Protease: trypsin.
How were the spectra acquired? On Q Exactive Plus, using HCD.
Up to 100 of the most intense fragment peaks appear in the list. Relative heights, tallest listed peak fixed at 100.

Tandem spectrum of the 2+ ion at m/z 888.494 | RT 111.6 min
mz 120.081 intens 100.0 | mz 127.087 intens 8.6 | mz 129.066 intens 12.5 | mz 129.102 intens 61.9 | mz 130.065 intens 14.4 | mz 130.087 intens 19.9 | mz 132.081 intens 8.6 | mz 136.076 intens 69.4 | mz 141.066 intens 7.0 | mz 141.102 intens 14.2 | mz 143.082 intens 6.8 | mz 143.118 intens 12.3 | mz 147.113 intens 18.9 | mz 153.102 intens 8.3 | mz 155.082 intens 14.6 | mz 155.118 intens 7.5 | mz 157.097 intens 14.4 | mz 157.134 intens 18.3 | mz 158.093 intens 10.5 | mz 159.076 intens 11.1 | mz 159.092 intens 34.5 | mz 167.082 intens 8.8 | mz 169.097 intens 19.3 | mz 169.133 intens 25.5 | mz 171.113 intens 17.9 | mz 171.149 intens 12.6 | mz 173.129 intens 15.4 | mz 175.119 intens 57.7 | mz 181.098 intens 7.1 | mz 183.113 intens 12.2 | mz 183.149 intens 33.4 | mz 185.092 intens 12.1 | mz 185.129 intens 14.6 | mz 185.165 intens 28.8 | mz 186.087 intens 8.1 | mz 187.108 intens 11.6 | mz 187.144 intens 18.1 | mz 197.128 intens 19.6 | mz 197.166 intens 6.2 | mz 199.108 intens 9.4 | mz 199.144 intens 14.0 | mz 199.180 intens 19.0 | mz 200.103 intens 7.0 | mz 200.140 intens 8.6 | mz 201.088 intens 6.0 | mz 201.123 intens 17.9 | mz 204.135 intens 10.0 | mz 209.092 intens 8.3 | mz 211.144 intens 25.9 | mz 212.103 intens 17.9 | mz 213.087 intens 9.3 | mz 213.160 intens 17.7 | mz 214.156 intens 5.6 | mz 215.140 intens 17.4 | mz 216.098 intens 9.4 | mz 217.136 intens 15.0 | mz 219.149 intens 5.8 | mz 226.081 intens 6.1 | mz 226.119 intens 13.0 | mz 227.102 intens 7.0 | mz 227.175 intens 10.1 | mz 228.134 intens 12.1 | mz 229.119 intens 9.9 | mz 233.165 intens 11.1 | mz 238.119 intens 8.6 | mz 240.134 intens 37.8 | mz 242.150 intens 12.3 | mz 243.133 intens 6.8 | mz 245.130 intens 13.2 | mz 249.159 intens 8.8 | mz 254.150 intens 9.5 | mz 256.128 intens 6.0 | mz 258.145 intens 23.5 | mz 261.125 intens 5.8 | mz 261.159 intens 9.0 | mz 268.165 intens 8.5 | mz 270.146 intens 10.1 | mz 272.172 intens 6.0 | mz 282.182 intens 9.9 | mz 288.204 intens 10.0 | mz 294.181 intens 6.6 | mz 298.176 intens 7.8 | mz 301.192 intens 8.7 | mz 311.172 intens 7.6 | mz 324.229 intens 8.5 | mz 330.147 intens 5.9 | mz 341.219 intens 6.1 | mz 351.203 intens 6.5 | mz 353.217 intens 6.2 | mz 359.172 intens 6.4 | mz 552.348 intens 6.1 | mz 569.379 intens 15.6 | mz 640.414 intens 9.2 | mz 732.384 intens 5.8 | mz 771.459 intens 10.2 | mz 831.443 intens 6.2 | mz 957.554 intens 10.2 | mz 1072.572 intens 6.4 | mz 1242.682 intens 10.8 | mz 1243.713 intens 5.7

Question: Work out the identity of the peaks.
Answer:
175.12,y1+ +R
288.20,y2+ +I
569.38,y5+ +PLA
640.41,y6+ +A
771.46,y7+ +M
957.55,y9+ +SV
1072.57,y10+ +D
1242.68,y12+ +GI
157.10,b2+ +GV
258.15,b3+ +T
158.09,y1-NH3+
552.35,y5-NH3+
240.13,b3-H2O+
353.22,b4-H2O+
129.10,a2+
282.18,int APL
136.08,immonium Y

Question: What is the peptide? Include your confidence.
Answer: GVTLYGIDSVMAPLAIR
Probability correct: 99%

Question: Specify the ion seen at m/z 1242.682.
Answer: The peak at m/z 1242.682 is y12+: the last 12 residues (GIDSVMAPLAIR), charge 1+.

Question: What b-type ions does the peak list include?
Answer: b2 and b3.

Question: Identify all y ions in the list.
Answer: y1, y2, y5, y6, y7, y9, y10 and y12.

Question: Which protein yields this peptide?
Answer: Alcohol dehydrogenase (CRU78_02275, A0A6A7RPW2, Candidatus Accumulibacter), residues 261 to 277; it is shared, with other genes numbering 1.